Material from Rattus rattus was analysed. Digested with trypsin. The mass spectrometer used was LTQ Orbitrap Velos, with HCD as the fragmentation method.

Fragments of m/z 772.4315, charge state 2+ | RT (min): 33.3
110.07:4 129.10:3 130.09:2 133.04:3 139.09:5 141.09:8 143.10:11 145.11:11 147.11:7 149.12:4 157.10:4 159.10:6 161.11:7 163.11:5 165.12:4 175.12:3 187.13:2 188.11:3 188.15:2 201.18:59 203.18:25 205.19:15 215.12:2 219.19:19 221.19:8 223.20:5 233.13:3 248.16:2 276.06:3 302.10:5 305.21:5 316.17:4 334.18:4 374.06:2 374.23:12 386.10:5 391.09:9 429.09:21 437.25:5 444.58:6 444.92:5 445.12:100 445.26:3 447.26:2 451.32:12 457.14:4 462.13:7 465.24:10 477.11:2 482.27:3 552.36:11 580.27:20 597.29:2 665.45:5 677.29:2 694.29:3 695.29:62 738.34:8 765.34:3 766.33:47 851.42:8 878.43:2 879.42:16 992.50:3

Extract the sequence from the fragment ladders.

The precursor ion at m/z 772.4315 carries charge 2+, so its neutral mass is 1542.848 Da.

y-ion ladder, read starting at the C-terminus, from H2O plus a proton (19.018):
y1 451.32: +432.30 = K(+304.21)
y2 552.36: +101.04 = T
y3 665.45: +113.09 = L/I
MH+ minus the last y ion: 878.41 = a stretch of undetermined residues

b ions in order from the N-terminus, measured from a proton (1.007):
b1 465.24: +464.23 = C(+57.02) with the terminal +304.21
b2 580.27: +115.03 = D
b3 695.29: +115.02 = D
b4 766.33: +71.04 = A
b5 879.42: +113.09 = L/I
b6 992.50: +113.08 = L/I
Taking water and the last b ion from MH+ leaves 533.35 = maybe K(+304.21) + T; order not shown

The match is [iTRAQ8plex]-C[Carbamidomethyl]DDAIITK[iTRAQ8plex] (calculated mass 1542.854 Da). These steps cannot tell L from I.

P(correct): 0.99
Marked peaks:
133.04  immonium C(cam)
302.10  internal DDA
305.21  whole tag
437.25  a1
451.32  y1
465.24  b1
552.36  y2
580.27  b2
665.45  y3
677.29  b3-H2O
695.29  b3
738.34  a4
766.33  b4
851.42  a5
879.42  b5
992.50  b6